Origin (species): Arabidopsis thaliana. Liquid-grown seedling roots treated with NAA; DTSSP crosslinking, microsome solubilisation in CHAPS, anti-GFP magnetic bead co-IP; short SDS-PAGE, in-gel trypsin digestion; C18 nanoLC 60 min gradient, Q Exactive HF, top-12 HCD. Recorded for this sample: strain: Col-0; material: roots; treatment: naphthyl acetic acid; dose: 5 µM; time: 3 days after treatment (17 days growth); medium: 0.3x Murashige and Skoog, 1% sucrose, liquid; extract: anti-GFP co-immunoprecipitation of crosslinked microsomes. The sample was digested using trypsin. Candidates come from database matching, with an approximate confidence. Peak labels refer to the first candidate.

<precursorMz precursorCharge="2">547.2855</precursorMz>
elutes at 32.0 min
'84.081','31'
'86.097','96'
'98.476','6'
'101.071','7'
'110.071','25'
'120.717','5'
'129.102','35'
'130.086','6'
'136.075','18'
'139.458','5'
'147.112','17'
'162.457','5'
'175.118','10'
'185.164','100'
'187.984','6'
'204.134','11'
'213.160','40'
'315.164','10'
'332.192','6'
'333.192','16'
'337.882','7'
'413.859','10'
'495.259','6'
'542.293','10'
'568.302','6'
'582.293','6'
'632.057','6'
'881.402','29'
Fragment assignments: y1 +K (147.112); y2 +G (204.134); y3 +Q (332.192); y4 +Y (495.259); y5 +S (582.293); y8 +ANN (881.402); b2 +VL (213.160); y1-H2O (129.102); y1-NH3 (130.086); y3-NH3 (315.164); a2 (185.164); immonium K-NH3 (84.081); immonium L/I (86.097); immonium Q (101.071); immonium Y (136.075)
Possible sequences: {"VLANNSYQGK": "99%"}
Modified residues: none
Intensity explained: 78%
Bonds covered: 6 of 9
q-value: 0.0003
Measured neutral mass: 1092.556 Da